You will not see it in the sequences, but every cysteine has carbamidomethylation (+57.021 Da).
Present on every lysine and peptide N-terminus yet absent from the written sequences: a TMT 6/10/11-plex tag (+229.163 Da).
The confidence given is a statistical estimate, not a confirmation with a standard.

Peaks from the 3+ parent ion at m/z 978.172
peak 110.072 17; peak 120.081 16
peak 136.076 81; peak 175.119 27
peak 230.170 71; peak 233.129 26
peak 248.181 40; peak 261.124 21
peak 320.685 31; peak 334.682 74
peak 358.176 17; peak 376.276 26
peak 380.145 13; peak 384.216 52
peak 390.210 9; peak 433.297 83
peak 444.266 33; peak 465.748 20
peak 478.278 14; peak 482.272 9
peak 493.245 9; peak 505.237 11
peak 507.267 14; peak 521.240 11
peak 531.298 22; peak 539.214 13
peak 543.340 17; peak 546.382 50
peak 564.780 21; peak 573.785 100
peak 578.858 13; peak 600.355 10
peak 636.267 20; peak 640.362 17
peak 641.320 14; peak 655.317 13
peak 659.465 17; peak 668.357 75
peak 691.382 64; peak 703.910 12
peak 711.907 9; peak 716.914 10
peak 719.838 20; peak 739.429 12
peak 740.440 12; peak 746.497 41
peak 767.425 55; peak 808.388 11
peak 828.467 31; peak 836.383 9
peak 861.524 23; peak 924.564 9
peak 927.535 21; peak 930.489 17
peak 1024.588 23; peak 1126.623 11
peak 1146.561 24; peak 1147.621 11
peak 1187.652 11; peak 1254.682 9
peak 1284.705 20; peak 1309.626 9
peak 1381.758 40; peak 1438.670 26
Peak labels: 376.276 [y1], 433.297 [y2], 546.382 [y3], 659.465 [y4], 746.497 [y5], 861.524 [y6], 1024.588 [y7], 1187.652 [y8], 1284.705 [y9], 1381.758 [y10], 691.382 [y10++], 444.266 [b2], 531.298 [b3], 668.357 [b4], 334.682 [b4++], 767.425 [b5], 384.216 [b5++], 930.489 [b6], 465.748 [b6++], 1146.561 [b8], 573.785 [b8++], 1309.626 [b9], 655.317 [b9++], 1438.670 [b10], 719.838 [b10++], 507.267 [b7-H2O++], 564.780 [b8-H2O++], 640.362 [a4], 739.429 [a5], 233.129 [int. PY-CO], 261.124 [int. PY], 358.176 [int. PPY], 380.145 [int. YTD], 521.240 [int. PPYY], 539.214 [int. PYYD], 636.267 [int. PPYYD], 110.072 [imm H], 136.076 [imm Y], 230.170 [intact tag]
Likeliest peptide: VDSHVYTDYEIPPYYDSLIGK
Conf.: very strong, 99%
Modifications: only the fixed ones
Formula: C131[13C]8H204N26[15N]2O41
Theoretical neutral mass: 2931.4948 Da
Share of listed intensity explained: 78%
Bonds covered: 18 of 20
Protein: Biotin carboxylase (accC, Q54755)
Position in protein: 369-389
Species: Synechococcus elongatus

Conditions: The specimen is from Synechococcus elongatus PCC 7942 = FACHB-805. Conditions of this sample: strain: PCC 7942. The proteins had been digested by trypsin. These spectra were measured on Q Exactive HF.